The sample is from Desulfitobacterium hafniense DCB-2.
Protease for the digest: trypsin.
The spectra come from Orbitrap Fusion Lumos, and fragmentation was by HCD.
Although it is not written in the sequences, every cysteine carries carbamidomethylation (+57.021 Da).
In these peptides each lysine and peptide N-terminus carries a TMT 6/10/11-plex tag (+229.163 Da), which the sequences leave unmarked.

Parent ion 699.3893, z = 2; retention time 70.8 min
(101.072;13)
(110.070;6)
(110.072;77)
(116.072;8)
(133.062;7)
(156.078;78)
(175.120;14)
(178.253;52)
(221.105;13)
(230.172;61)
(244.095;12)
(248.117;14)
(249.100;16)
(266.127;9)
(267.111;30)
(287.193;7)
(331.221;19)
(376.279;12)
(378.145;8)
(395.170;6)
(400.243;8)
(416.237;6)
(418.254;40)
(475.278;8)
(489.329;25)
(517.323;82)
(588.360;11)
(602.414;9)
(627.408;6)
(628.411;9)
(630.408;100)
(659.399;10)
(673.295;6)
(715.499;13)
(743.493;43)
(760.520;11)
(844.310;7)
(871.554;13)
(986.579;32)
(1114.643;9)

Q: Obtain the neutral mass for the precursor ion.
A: From (m/z − 1.00728) × 2 we get 1396.764 Da.

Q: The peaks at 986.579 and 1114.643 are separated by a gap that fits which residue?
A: Gap: 128.064 | Match: glutamine (Q) | Residue mass: 128.059

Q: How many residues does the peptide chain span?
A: It contains 10 residues.

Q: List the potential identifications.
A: TSVLLQDQQH
Certainty: 99%

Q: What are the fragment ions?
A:
- imm(Q), 101.072
- imm(H), 110.072
- y1, 156.078
- cleaved tag, 230.172
- QD internal, 244.095
- y2-H2O, 266.127
- y2-NH3, 267.111
- b1, 331.221
- y3-NH3, 395.170
- b2-H2O, 400.243
- b2, 418.254
- a3, 489.329
- b3, 517.323
- a4, 602.414
- b4, 630.408
- a5, 715.499
- b5, 743.493
- b6, 871.554
- b7, 986.579
- b8, 1114.643

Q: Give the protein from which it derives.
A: Histone deacetylase superfamily (Dhaf_2733, B8FWE7), residues 417 to 426.

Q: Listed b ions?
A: b1, b2, b3, b4, b5, b6, b7 and b8.

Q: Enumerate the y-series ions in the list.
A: y1.